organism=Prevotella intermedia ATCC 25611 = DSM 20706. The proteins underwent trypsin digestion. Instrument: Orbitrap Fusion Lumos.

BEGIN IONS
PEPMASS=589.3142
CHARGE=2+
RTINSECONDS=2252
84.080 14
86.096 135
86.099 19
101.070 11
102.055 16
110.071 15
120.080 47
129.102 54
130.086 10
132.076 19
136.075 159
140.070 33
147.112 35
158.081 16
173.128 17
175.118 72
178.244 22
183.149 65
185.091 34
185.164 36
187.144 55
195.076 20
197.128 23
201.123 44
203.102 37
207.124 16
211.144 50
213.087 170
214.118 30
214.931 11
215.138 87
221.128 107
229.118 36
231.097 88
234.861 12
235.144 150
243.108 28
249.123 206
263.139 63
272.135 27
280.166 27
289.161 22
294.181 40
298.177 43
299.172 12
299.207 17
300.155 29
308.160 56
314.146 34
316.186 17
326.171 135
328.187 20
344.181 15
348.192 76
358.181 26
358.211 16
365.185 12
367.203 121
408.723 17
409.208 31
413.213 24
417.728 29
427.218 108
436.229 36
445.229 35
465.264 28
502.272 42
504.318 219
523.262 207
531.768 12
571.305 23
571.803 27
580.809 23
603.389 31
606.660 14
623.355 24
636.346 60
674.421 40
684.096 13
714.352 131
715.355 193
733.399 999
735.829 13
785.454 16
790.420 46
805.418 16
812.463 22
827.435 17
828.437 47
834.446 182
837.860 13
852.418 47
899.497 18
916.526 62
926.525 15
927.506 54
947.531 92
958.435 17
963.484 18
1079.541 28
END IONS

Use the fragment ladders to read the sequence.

The precursor ion at m/z 589.3142 carries charge 2+, so its neutral mass is 1176.614 Da.

Here is the y series, read from the C-terminus and starting from water plus a proton (19.018):
y1 175.118: +156.100 = R
y2 289.161: +114.043 = N
y3 436.229: +147.068 = F
y4 523.262: +87.033 = S
y5 636.346: +113.084 = L/I
y6 733.399: +97.053 = P
y7 834.446: +101.047 = T
y8 947.531: +113.085 = L/I
Going from the last y ion to the whole peptide (MH+): 230.09 = a gap that fits E + T, or M + V (order open)

b ions: N-terminus first, starting mass one proton (1.007):
b2 231.097: +230.090 = a gap that fits E + T, or M + V (order open)
b3 344.181: +113.084 = L/I
b4 445.229: +101.048 = T

Combined: <230.090>LTPLSFNR. These steps give only the mass of each gap. I and L are not distinguished.

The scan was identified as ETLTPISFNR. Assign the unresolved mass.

230.090 Da is ET, whose residues add up to 230.090.
Its calculated mass is 1176.614 Da, and the precursor gives 1176.614.

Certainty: 0.99
Interpreted peaks: immonium L/I = 86.096, a1 = 102.055, immonium F = 120.080, int. IS-CO = 173.128, y1 = 175.118, int. PI-CO = 183.149, int. TL-CO = 187.144, int. TL-H2O = 197.128, int. IS = 201.123, a2 = 203.102, int. PI = 211.144, b2-H2O = 213.087, int. TL = 215.138, b2 = 231.097, y2-NH3 = 272.135, int. PIS-H2O = 280.166, y2 = 289.161, int. PIS = 298.177, a3 = 316.186, b3-H2O = 326.171, b3 = 344.181, int. ISF = 348.192, y6²⁺ = 367.203, y7-H2O²⁺ = 408.723, y7²⁺ = 417.728, b4-H2O = 427.218, y3 = 436.229, b4 = 445.229, y8-H2O²⁺ = 465.264, y4 = 523.262, y5 = 636.346, y6 = 733.399, y7 = 834.446, y8 = 947.531